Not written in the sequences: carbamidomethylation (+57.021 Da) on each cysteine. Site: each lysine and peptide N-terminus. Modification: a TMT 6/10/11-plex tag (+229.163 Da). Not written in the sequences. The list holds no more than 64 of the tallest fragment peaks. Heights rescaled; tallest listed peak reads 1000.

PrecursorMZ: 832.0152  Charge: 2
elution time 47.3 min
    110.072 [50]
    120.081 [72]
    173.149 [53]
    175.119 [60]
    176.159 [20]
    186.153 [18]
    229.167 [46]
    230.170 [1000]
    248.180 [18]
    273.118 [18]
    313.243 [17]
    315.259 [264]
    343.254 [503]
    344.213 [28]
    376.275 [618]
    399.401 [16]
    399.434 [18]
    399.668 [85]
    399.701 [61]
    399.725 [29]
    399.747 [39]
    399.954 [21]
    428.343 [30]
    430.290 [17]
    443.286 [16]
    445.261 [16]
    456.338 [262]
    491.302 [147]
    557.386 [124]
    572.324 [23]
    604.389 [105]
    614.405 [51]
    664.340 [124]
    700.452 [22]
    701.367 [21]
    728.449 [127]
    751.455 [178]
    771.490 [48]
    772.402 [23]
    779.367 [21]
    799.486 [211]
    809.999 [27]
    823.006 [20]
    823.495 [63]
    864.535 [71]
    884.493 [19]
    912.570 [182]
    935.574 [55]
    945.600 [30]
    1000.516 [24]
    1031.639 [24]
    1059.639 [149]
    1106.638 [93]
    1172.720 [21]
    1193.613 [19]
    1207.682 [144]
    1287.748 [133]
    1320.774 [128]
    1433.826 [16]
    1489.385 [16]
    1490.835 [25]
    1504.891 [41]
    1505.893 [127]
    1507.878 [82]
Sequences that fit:
1. IITGNALFIDK, probability 99%
Mods: only the fixed ones | Elemental formula: C72[13C]8H133N15[15N]2O20 | Theoretical neutral mass: 1662.0122 Da | Bond coverage: 10 of 10 | Neutral mass: 1662.016 Da
Assigned peaks: imm(F) = 120.081, whole tag = 230.170, TGN internal = 273.118, a1 = 315.259, b1 = 343.254, y1 = 376.275, a2 = 428.343, b2 = 456.338, y2 = 491.302, b3 = 557.386, y3 = 604.389, b4 = 614.405, a5 = 700.452, b5 = 728.449, y4 = 751.455, a6 = 771.490, b6 = 799.486, prec-H2O++ = 823.006, prec-NH3++ = 823.495, y5 = 864.535, b7 = 912.570, y6 = 935.574, a8 = 1031.639, b8 = 1059.639, y8 = 1106.638, b9 = 1172.720, y9 = 1207.682, b10 = 1287.748, y10 = 1320.774

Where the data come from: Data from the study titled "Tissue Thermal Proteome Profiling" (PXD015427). The sample originates from Rattus norvegicus. The proteins were cleaved with trypsin. Instrument: Q Exactive; fragmentation: HCD.